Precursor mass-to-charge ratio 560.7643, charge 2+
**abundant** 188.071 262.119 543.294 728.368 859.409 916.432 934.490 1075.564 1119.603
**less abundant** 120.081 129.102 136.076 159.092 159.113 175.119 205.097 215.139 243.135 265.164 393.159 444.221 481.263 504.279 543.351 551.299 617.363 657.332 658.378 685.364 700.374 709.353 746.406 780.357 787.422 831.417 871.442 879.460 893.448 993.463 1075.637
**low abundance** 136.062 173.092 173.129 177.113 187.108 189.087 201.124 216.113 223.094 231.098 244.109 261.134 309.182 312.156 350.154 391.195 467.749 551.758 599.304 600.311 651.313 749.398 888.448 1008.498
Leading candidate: RESAVGQMGW
Assignment confidence: 99%
Calculated monoisotopic mass: 1119.5131 Da
Bond coverage: 6 of 9
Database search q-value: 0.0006
Organism: Homo sapiens
Matched peaks: {"y1": 205.097, "y2": 262.119, "y3": 393.159, "b4": 444.221, "b5": 543.294, "b6": 600.311, "b7": 728.368, "b8": 859.409, "b9": 916.432, "y2-H2O": 244.109, "a7": 700.374, "a8": 831.417, "prec-H2O++": 551.758, "Imm-W": 159.092}

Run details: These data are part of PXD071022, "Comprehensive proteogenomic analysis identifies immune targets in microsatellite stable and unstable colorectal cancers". Sample: Homo sapiens. Experimental condition: material: primary tumor tissue (colon); clinical group: colorectal adenocarcinoma; extract: HLA class I peptides (W6/32 immunoprecipitation). Was there a digestion step? No, the peptides were measured without protease treatment. Data were collected on Orbitrap Ascend.